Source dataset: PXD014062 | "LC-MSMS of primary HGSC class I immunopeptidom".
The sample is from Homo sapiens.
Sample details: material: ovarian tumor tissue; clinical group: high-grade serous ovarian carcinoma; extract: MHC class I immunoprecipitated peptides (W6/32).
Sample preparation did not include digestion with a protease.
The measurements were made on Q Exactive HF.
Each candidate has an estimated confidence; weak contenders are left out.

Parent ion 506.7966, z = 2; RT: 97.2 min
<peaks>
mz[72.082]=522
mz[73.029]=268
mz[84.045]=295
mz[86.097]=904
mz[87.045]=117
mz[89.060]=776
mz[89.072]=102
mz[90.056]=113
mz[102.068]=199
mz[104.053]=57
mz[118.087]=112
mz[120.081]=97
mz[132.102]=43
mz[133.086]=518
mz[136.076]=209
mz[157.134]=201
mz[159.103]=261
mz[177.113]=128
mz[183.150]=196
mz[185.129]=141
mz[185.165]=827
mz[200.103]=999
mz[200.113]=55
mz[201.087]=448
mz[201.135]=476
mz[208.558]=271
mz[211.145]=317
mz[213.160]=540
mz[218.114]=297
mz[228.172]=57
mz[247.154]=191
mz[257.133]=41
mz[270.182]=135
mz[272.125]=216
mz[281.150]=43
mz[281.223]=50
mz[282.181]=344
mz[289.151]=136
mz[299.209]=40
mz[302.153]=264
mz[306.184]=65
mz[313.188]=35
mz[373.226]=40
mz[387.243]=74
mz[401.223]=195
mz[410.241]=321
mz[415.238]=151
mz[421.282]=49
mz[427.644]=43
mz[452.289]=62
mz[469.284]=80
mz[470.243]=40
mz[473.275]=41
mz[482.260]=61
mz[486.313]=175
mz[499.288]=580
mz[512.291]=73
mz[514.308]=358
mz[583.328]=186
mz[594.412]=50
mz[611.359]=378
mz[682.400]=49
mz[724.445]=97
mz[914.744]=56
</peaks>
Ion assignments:
| m/z | ion |
|---|---|
| 90.056 | y1 +A |
| 218.114 | y2 +Q |
| 289.151 | y3 +A |
| 499.288 | y5 +PL |
| 213.160 | b2 +VL |
| 401.223 | b4 +MG |
| 514.308 | b5 +L |
| 611.359 | b6 +P |
| 724.445 | b7 +L |
| 200.103 | y2-H2O |
| 201.087 | y2-NH3 |
| 272.125 | y3-NH3 |
| 482.260 | y5-NH3 |
| 185.165 | a2 |
| 373.226 | a4 |
| 486.313 | a5 |
| 157.134 | LA-CO internal |
| 183.150 | LP-CO internal |
| 185.129 | LA internal |
| 211.145 | LP internal |
| 282.181 | PLA internal |
| 302.153 | LMG internal |
| 313.188 | LAQ internal |
| 410.241 | PLAQ internal |
| 415.238 | LMGL internal |
| 72.082 | imm V |
| 84.045 | imm Q-NH3 |
| 86.097 | imm L/I |
| 104.053 | imm M |
Rank 1: VLMGLPLAQA
Certainty: 99%
Alternatives: nothing close
Calculated mass: 1011.5787 Da
Precursor error: -0.0 ppm
Intensity explained: 65%
Protein: Ly-6/neurotoxin-like protein 1 (LYNX1, P0DP58)
Position in protein: 11-20
Organism: Homo sapiens
Observed mass: 1011.579 Da
Order not fixed by the main ion series: V1-L2, M3-G4